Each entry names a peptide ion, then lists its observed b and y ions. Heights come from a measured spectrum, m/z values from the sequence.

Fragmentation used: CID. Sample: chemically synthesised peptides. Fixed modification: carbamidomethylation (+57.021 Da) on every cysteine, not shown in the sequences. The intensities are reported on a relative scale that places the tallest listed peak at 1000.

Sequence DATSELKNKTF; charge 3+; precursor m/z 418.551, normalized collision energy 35
166.09 | 95 (y1)
187.07 | 141 (b2)
198.12 | 4 (y3^2)
255.14 | 24 (y4^2)
267.13 | 17 (y2)
288.12 | 27 (b3)
319.19 | 18 (y5^2)
373.19 | 16 (b7^2)
375.15 | 11 (b4)
395.23 | 58 (y3)
430.21 | 7 (b8^2)
440.25 | 19 (y7^2)
483.77 | 291 (y8^2)
494.26 | 21 (b9^2)
504.19 | 28 (b5)
509.27 | 46 (y4)
534.29 | 1000 (y9^2)
544.78 | 311 (b10^2)
569.81 | 42 (y10^2)
617.28 | 4 (b6)
637.37 | 11 (y5)
745.37 | 1 (b7)
750.45 | 2 (y6)
859.42 | 1 (b8)
879.49 | 1 (y7)
966.53 | 1 (y8)
1067.57 | 1 (y9)

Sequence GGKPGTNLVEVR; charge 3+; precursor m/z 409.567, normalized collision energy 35
122.08 | 1 (b3^2)
175.12 | 19 (y1)
199.11 | 1 (b5^2)
202.12 | 11 (y3^2)
243.15 | 266 (b3)
249.64 | 4 (b6^2)
251.65 | 230 (y4^2)
274.19 | 143 (y2)
306.66 | 77 (b7^2)
308.19 | 116 (y5^2)
363.20 | 735 (b8^2)
365.22 | 55 (y6^2)
403.23 | 1000 (y3)
415.74 | 1 (y7^2)
444.25 | 1 (y8^2)
477.26 | 35 (b10^2)
492.78 | 77 (y9^2)
498.27 | 56 (b6)
502.30 | 994 (y4)
526.79 | 11 (b11^2)
556.82 | 49 (y10^2)
585.34 | 2 (y11^2)
612.31 | 172 (b7)
615.38 | 67 (y5)
725.39 | 161 (b8)
729.43 | 5 (y6)
824.46 | 3 (b9)
953.51 | 1 (b10)

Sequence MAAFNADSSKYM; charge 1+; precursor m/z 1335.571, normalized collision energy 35
421.19 | 5 (b4)
441.22 | 7 (y3)
528.25 | 16 (y4)
535.23 | 30 (b5)
606.27 | 54 (b6)
615.28 | 94 (y5)
721.30 | 103 (b7)
730.31 | 89 (y6)
801.34 | 59 (y7)
808.33 | 61 (b8)
895.36 | 114 (b9)
915.39 | 82 (y8)
1023.46 | 251 (b10)
1062.46 | 115 (y9)
1133.49 | 160 (y10)
1186.52 | 1000 (b11)
1204.53 | 39 (y11)

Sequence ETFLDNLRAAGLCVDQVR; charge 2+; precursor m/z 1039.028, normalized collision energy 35
378.17 | 2 (b3)
402.25 | 267 (y3)
491.25 | 3 (b4)
509.26 | 2 (y9^2)
517.27 | 20 (y4)
530.77 | 1 (b9^2)
566.29 | 2 (b10^2)
606.28 | 4 (b5)
616.34 | 15 (y5)
622.83 | 14 (y11^2)
651.35 | 4 (b12^2)
679.37 | 30 (y12^2)
720.32 | 8 (b6)
731.36 | 5 (b13^2)
736.39 | 1000 (y13^2)
776.37 | 45 (y6)
793.91 | 23 (y14^2)
833.40 | 8 (b7)
838.41 | 2 (b15^2)
850.45 | 18 (y15^2)
889.46 | 25 (y7)
902.44 | 8 (b16^2)
923.98 | 34 (y16^2)
946.48 | 110 (y8)
951.97 | 6 (b17^2)
989.51 | 48 (b8)
1017.51 | 128 (y9)
1060.54 | 16 (b9)
1088.55 | 156 (y10)
1131.58 | 35 (b10)
1188.60 | 16 (b11)
1244.65 | 2 (y11)
1301.68 | 41 (b12)
1357.74 | 3 (y12)
1461.72 | 13 (b13)
1471.78 | 1 (y13)
1560.78 | 22 (b14)
1586.81 | 2 (y14)
1675.81 | 313 (b15)
1699.89 | 1 (y15)
1803.87 | 11 (b16)
1846.96 | 1 (y16)
1902.94 | 30 (b17)

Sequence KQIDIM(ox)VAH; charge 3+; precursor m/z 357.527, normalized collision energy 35
114.06 | 3 (y2^2)
129.08 | 72 (b2^2)
156.08 | 154 (y1)
163.59 | 28 (y3^2)
227.11 | 150 (y2)
237.11 | 516 (y4^2)
243.14 | 208 (b4^2)
257.16 | 38 (b2)
293.65 | 880 (y5^2)
299.68 | 85 (b5^2)
326.18 | 953 (y3)
370.24 | 152 (b3)
373.20 | 1000 (b6^2)
407.71 | 114 (y7^2)
422.73 | 125 (b7^2)
458.25 | 28 (b8^2)
473.22 | 770 (y4)
485.27 | 980 (b4)
586.30 | 56 (y5)
598.36 | 429 (b5)
701.33 | 5 (y6)
745.39 | 42 (b6)

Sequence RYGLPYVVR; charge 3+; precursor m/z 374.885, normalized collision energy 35
175.12 | 114 (y1)
187.13 | 23 (y3^2)
189.10 | 3 (b3^2)
245.64 | 13 (b4^2)
274.19 | 94 (y2)
294.17 | 193 (b5^2)
317.19 | 1000 (y5^2)
320.17 | 7 (b2)
373.26 | 1 (y3)
373.73 | 1 (y6^2)
377.19 | 5 (b3)
425.23 | 108 (b7^2)
474.77 | 10 (b8^2)
490.28 | 539 (b4)
536.32 | 111 (y4)
587.33 | 15 (b5)
633.37 | 64 (y5)
746.46 | 1 (y6)
750.39 | 26 (b6)
849.46 | 2 (b7)